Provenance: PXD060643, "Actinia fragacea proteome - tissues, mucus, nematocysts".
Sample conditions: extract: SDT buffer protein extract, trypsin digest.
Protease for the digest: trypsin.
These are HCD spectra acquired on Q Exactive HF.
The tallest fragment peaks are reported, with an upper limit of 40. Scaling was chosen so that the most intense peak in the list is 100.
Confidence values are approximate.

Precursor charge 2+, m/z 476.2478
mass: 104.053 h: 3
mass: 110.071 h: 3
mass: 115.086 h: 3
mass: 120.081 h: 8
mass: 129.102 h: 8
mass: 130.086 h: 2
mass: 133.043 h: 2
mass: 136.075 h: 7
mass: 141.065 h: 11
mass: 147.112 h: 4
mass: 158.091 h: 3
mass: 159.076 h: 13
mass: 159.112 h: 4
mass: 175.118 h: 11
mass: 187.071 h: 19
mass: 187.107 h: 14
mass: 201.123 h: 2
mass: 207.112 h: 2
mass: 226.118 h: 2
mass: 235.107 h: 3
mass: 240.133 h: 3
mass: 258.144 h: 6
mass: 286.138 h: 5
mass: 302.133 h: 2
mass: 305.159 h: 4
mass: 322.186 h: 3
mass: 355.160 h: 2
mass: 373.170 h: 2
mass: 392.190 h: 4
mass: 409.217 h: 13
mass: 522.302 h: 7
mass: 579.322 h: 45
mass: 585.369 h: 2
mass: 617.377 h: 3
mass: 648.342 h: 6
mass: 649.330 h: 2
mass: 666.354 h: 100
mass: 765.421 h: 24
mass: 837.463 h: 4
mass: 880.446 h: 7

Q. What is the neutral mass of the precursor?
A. From (m/z − 1.00728) × 2 we get 950.481 Da.

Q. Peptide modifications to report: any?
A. No reportable modification.

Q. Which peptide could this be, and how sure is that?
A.
  ADVSGLSFR (confident)

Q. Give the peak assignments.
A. y1 +R (175.118), y2 +F (322.186), y3 +S (409.217), y4 +L (522.302), y5 +G (579.322), y6 +S (666.354), y7 +V (765.421), y8 +D (880.446), b2 +AD (187.071), b3 +V (286.138), b4 +S (373.170), y1-NH3 (158.091), y2-NH3 (305.159), y3-NH3 (392.190), y6-H2O (648.342), y6-NH3 (649.330), b4-H2O (355.160), a2 (159.076), a3 (258.144), int VS-CO (159.112), int VS (187.107), int LS (201.123), int SF-CO (207.112), int SF (235.107), int DVS (302.133), Imm-F (120.081)

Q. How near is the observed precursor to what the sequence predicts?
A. The computed m/z is 476.2483; the error is therefore -1.2 ppm.

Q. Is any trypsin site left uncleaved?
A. There are none.

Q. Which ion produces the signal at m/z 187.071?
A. m/z: 187.071 | Ion: b2 | Description: the first 2 residues (AD), charge 1+